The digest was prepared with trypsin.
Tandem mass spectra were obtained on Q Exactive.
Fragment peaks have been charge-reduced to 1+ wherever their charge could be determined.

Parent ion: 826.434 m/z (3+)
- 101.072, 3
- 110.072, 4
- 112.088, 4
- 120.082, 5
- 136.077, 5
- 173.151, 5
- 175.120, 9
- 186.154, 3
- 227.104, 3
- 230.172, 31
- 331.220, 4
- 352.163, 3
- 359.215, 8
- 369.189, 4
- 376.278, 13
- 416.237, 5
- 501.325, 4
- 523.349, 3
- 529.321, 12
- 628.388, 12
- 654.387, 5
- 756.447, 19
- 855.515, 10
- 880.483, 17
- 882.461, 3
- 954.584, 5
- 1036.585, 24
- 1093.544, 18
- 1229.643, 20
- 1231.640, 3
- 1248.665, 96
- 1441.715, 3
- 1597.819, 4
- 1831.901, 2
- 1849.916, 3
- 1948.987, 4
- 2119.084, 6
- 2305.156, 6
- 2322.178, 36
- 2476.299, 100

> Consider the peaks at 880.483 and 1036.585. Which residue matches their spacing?
The step is 156.102; arginine (R) has residue mass 156.101 and matches it.

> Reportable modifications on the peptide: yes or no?
Yes (a TMT 6/10/11-plex tag on the N-terminus, carbamidomethylation on C8 and a TMT 6/10/11-plex tag on K17).

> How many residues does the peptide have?
17 amino acid residues.

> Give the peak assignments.
101.072 (immonium Q), 112.088 (immonium R-NH3), 120.082 (immonium F), 227.104 (int(PE)), 230.172 (whole tag), 331.220 (a1), 359.215 (b1), 369.189 (int(PDR)), 376.278 (y1), 416.237 (b2), 501.325 (a3), 523.349 (y2), 529.321 (b3), 628.388 (b4), 654.387 (y3), 756.447 (b5), 855.515 (b6), 880.483 (y5), 954.584 (b7), 1036.585 (y6), 1229.643 (b9), 1231.640 (y8-NH3), 1248.665 (y8), 1441.715 (b11), 1597.819 (b12), 1831.901 (y13-H2O), 1849.916 (y13), 1948.987 (y14), 2119.084 (y16)

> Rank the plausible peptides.
(+229.16)-EGLVQVVC(+57.02)DPDRPEMFK(+229.16)
Match confidence: near certain, 99%
Next best: -

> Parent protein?
Aspartate--tRNA(Asp/Asn) ligase (aspS, Q0KEG8), residues 45 to 61.

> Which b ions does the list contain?
b1, b2, b3, b4, b5, b6, b7, b9, b11 and b12.